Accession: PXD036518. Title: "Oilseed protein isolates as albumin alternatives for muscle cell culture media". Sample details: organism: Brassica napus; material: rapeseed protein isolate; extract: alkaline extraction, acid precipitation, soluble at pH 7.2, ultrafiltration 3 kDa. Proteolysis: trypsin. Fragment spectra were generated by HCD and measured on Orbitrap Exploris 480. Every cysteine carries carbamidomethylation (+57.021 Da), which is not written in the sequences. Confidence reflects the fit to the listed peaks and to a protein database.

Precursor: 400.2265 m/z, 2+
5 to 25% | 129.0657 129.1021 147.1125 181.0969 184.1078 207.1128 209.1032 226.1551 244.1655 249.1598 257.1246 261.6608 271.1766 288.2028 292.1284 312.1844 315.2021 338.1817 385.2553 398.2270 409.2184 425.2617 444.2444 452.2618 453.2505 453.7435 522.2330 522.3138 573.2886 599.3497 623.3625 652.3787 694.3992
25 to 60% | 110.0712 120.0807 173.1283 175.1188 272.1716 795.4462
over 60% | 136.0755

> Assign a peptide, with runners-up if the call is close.
FSIHAPK [99%]

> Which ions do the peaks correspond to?
110.07 is imm(H), 120.08 is imm(F), 129.10 is y1-18, 147.11 is y1, 207.11 is a2, 226.16 is y2-18, 244.17 is y2, 315.20 is y3, 338.18 is internal SIH, 409.22 is internal SIHA, 452.26 is y4, 652.38 is y6
Likely interfering peptide: IYQTATHLPR/3 at m/z 400.55, with 175.12 is y1, 272.17 is y2, 385.26 is y3, 522.31 is y4, 623.36 is y5, 694.40 is y6, 795.45 is y7